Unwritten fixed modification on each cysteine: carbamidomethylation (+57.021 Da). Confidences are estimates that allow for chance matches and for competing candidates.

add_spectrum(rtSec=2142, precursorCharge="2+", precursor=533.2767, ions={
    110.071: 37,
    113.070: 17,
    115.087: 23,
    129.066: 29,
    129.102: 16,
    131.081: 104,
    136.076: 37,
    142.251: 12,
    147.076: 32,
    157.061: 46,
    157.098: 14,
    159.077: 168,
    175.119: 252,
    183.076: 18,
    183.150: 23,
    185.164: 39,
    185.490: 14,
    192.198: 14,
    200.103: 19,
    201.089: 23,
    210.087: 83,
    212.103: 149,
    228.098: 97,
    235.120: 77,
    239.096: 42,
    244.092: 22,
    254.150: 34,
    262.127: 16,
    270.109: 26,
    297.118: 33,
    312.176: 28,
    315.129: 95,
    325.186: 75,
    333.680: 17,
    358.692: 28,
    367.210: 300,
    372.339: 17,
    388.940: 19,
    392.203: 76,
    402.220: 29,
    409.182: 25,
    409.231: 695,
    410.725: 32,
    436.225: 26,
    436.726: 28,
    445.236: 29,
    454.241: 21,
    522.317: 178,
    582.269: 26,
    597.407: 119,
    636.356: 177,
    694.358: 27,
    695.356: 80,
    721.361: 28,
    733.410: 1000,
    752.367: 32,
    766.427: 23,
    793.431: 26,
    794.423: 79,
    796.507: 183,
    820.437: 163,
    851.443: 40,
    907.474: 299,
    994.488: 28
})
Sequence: ASSSPNLPHR, very high, 99%
Modifications: none | From protein: Phosphatidylinositol polyphosphate 5-phosphatase type IV (INPP5E, Q9NRR6) | Location: 165-174 | Precursor neutral mass: 1064.539 Da | Order not fixed by the main ion series: A1-S2
Explained peaks:
- y6, 733.410
- y3, 409.231
- y6++, 367.210
- y8, 907.474
- y1, 175.119
- y4, 522.317
- y5, 636.356
- b2, 159.077
- y7, 820.437
- internal-PN, 212.103
- a2, 131.081
- b3-H2O, 228.098
- b4-H2O, 315.129
- internal-PH, 235.120
- y3-NH3, 392.203
- internal-PNL, 325.186
- Imm-H, 110.071
- y7++, 410.725
- y8-H2O++, 445.236
- y6-NH3++, 358.692
- y2, 312.176
- y8++, 454.241

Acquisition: Sampled organism(s): Homo sapiens. MS/MS fragmentation: HCD.